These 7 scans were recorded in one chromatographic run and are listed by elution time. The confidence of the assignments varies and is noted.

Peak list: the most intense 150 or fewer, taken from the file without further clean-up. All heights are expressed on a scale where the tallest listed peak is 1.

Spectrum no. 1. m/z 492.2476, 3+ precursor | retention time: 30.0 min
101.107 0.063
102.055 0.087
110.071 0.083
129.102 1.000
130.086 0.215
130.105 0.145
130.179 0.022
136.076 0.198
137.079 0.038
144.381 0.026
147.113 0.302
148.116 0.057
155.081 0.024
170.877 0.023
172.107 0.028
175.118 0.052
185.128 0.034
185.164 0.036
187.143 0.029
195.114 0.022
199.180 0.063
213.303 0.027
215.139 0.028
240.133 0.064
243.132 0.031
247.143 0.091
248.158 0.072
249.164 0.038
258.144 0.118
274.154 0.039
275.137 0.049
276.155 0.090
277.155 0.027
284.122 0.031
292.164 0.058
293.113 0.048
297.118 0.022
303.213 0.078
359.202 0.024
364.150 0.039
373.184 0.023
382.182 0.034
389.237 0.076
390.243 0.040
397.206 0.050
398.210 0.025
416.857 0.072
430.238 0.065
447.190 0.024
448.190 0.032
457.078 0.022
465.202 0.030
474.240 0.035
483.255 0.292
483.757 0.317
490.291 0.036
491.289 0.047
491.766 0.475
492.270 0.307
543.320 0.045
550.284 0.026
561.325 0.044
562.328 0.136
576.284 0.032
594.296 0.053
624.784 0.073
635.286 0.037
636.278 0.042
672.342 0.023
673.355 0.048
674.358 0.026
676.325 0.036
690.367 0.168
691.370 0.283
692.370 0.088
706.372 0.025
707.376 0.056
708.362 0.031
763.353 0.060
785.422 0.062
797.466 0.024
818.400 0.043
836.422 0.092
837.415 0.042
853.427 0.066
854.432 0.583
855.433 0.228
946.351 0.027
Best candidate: unknown

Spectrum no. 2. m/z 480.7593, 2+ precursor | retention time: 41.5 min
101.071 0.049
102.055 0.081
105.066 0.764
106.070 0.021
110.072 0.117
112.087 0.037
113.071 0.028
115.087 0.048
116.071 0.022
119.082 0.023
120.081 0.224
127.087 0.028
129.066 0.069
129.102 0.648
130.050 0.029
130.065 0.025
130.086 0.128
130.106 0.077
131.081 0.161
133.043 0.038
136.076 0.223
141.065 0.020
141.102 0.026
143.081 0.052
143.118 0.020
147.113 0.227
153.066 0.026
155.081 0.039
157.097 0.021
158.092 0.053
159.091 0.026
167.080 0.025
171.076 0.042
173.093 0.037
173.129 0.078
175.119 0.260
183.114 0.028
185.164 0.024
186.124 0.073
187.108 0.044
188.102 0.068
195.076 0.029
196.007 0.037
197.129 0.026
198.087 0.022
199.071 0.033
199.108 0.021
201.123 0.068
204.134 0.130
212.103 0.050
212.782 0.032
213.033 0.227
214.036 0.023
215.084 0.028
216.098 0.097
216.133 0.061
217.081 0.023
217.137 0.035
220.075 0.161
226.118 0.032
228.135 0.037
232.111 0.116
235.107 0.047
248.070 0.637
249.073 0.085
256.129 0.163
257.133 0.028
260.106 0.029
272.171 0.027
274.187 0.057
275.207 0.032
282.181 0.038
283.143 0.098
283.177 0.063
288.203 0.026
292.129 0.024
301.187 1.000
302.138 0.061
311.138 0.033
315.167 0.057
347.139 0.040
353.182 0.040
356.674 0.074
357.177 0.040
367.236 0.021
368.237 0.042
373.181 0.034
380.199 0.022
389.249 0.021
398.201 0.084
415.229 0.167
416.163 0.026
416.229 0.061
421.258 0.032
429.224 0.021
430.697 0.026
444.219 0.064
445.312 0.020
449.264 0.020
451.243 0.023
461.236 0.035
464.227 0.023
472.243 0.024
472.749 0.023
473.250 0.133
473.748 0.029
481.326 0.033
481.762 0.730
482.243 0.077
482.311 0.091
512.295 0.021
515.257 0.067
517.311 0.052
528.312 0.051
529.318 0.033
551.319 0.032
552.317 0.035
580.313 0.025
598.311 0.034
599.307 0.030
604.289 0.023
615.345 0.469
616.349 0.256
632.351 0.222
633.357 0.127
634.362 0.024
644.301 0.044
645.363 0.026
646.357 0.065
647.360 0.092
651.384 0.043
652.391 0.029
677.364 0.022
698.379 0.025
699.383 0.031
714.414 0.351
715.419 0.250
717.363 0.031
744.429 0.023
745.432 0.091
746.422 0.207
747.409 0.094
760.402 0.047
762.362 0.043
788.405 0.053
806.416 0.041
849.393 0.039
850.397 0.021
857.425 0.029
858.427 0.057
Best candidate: TVNELASAR, probability 35%
Identified fragments: 175.119 y1 | 517.311 y5 | 646.357 y6 | 760.402 y7 | 201.123 b2 | 315.167 b3 | 158.092 y1-NH3 | 183.114 b2-H2O | 173.129 a2 | 472.243 parent-NH3++ | 102.055 imm. E | 112.087 imm. R-NH3 | 472.749 parent-NH3++ 13C

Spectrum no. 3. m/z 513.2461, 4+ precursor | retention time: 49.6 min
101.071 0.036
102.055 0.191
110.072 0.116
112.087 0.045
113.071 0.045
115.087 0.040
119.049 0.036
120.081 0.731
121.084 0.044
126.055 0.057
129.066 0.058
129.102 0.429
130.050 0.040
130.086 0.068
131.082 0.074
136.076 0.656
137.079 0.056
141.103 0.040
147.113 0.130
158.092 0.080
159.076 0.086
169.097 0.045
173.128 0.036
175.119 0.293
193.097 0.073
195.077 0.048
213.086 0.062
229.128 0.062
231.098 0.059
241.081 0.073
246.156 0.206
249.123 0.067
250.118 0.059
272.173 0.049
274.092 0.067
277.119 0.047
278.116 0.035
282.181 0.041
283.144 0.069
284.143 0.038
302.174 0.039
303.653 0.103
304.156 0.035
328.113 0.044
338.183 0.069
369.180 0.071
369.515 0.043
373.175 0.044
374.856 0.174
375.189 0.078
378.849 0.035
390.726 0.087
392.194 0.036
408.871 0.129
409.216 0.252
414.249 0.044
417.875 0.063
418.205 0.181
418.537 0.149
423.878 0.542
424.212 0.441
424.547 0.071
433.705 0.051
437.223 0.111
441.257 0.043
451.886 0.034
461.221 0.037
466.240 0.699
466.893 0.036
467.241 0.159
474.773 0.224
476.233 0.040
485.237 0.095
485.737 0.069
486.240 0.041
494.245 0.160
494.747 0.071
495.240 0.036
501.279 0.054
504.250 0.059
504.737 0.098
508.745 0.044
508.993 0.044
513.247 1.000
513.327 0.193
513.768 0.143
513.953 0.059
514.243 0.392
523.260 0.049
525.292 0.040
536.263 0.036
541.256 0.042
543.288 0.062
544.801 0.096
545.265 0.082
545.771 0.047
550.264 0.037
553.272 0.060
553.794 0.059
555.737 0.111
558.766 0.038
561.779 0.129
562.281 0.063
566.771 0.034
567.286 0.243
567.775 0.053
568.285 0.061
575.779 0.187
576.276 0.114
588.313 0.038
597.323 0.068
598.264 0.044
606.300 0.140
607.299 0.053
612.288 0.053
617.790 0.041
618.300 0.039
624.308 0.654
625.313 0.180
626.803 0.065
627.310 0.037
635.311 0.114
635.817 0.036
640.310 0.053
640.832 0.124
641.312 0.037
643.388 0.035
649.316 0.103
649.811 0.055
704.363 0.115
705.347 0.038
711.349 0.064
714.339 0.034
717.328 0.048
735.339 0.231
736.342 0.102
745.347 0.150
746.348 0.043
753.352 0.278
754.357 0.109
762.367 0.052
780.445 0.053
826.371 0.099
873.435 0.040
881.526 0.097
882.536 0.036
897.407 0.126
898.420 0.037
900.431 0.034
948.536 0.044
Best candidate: no peptide assigned

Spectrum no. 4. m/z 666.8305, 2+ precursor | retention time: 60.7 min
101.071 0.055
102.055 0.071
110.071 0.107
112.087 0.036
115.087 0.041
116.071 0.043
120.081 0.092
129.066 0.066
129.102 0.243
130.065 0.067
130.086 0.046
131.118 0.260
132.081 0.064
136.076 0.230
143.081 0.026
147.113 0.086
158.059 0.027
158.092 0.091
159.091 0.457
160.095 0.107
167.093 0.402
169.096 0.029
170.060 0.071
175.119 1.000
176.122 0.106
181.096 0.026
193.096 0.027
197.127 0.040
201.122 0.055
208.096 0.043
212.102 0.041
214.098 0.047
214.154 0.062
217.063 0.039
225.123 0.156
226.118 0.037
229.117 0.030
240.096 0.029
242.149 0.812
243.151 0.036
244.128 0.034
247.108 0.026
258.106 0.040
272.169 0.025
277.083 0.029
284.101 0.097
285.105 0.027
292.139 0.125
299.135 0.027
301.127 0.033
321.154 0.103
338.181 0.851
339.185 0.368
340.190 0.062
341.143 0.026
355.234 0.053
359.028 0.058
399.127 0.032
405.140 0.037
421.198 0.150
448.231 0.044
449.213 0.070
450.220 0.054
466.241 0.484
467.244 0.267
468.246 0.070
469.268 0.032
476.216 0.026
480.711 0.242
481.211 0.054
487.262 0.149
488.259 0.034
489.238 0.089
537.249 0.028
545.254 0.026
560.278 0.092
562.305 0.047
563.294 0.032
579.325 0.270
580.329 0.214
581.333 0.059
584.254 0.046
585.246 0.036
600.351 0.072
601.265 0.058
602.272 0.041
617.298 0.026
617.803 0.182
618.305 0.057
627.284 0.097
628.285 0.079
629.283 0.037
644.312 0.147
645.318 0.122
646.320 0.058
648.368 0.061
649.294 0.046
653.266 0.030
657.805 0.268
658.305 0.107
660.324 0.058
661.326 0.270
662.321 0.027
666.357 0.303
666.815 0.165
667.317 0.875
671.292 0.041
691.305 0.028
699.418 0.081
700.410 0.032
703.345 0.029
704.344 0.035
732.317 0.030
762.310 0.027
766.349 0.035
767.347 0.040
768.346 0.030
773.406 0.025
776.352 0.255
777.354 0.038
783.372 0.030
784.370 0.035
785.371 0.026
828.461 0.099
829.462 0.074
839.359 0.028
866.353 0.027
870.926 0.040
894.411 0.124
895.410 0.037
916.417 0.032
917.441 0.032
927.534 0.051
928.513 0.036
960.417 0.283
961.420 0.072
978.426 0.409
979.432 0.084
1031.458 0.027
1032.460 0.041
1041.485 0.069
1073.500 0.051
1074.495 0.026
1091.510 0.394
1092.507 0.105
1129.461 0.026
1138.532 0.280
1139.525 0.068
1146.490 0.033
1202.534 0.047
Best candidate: no reliable match

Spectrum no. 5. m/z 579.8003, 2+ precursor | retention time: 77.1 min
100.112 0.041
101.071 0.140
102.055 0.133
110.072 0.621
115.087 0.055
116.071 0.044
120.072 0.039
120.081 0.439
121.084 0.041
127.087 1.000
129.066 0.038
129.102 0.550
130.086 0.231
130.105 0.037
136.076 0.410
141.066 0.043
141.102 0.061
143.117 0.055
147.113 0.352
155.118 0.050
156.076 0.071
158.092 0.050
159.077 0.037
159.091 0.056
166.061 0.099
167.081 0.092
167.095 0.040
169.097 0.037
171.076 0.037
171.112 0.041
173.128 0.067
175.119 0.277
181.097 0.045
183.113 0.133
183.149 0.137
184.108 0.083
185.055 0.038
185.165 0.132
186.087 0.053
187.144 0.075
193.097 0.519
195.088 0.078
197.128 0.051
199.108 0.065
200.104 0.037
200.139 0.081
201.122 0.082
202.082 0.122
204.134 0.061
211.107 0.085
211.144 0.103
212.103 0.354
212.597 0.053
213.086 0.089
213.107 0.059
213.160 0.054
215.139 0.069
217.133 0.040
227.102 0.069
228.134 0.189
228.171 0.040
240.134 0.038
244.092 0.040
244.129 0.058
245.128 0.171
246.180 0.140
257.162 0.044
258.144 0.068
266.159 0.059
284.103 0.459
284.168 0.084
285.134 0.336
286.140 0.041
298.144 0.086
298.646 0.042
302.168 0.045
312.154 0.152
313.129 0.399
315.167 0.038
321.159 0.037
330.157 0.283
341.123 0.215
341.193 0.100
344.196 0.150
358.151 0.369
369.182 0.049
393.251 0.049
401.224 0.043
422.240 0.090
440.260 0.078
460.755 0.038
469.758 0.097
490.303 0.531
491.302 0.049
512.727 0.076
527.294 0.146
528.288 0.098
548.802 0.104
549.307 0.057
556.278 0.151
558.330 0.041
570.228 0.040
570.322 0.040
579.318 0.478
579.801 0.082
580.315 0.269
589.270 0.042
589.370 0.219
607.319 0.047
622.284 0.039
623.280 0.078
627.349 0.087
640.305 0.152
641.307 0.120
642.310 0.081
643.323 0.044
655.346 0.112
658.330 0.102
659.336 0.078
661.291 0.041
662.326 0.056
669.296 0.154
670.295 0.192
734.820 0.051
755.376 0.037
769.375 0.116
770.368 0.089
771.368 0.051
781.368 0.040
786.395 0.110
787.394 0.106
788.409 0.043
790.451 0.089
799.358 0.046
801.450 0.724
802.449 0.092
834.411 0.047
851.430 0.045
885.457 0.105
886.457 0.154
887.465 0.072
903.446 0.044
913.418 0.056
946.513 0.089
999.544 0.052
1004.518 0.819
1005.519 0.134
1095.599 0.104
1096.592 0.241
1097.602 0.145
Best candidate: none found

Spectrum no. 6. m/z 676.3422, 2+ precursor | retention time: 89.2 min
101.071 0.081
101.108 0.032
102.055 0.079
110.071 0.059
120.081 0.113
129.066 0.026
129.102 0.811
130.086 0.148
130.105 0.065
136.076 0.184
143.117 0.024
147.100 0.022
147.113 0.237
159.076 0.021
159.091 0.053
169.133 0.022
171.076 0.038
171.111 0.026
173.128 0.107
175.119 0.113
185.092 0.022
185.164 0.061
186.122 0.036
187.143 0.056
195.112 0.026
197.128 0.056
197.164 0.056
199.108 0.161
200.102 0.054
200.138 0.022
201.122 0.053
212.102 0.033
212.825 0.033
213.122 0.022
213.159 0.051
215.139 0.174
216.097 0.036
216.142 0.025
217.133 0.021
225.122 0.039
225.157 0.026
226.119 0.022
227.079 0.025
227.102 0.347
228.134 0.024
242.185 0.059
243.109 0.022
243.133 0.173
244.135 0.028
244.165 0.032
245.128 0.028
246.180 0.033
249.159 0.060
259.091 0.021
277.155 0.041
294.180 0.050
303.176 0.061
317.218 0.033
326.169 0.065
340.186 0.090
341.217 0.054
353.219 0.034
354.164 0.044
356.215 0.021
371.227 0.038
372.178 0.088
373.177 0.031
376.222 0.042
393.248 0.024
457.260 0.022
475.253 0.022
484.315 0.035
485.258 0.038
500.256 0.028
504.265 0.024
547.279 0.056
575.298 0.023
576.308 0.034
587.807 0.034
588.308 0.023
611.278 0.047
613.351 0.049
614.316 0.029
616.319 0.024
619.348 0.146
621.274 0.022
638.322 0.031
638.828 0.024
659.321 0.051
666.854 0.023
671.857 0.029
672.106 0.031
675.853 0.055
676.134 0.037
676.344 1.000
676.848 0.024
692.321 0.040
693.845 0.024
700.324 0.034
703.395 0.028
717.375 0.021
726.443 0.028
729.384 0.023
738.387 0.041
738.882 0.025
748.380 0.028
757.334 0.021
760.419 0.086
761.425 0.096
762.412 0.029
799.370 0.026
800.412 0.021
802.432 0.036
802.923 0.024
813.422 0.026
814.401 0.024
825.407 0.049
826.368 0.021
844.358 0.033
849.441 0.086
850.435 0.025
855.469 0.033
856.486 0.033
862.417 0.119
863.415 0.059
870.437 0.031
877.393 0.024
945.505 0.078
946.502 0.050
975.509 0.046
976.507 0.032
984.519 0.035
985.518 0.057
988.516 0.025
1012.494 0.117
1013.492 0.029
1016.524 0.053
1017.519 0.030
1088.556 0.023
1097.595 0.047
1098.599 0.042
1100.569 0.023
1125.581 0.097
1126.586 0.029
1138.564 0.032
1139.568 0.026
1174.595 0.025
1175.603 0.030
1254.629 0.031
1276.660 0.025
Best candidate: no confident match

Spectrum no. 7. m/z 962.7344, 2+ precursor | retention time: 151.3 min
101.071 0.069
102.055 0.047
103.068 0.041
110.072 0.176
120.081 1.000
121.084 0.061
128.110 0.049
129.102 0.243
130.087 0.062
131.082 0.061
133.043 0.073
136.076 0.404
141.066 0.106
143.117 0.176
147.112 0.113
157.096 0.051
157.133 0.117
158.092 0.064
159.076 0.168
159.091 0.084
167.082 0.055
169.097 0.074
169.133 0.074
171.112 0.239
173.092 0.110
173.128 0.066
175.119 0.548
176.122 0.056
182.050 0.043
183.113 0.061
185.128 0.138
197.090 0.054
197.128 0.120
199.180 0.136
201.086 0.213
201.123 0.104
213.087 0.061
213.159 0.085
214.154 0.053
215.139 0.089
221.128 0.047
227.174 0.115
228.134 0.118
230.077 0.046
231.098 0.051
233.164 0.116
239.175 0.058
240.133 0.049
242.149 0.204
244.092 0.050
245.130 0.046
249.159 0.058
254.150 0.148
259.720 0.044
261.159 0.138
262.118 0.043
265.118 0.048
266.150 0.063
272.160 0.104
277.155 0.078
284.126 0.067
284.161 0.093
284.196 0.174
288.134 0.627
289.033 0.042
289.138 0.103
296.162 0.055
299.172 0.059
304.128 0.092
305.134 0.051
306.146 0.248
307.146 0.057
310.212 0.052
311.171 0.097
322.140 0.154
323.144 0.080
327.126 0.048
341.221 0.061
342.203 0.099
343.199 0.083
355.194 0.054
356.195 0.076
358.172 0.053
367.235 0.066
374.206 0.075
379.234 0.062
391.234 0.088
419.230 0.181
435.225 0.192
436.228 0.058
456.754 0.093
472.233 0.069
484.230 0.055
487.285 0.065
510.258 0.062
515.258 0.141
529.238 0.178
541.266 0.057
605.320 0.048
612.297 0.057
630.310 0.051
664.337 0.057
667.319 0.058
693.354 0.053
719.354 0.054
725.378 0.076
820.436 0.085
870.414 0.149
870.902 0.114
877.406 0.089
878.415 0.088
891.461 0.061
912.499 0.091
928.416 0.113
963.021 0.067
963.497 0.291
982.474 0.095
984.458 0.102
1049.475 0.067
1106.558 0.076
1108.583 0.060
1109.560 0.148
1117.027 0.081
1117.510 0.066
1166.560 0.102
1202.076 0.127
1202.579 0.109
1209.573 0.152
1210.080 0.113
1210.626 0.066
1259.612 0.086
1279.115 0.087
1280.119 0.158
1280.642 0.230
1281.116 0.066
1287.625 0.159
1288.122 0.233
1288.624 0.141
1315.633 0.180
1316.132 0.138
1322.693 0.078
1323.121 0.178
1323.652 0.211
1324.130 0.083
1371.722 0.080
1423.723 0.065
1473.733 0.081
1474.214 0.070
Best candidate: no peptide assigned

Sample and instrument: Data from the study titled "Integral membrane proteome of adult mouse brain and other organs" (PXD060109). The sample material stems from Mus musculus. Conditions of this sample: genotype: wild type; material: lung; extract: integral membrane fraction (carbonate-extracted); time: adult. Protease used: trypsin.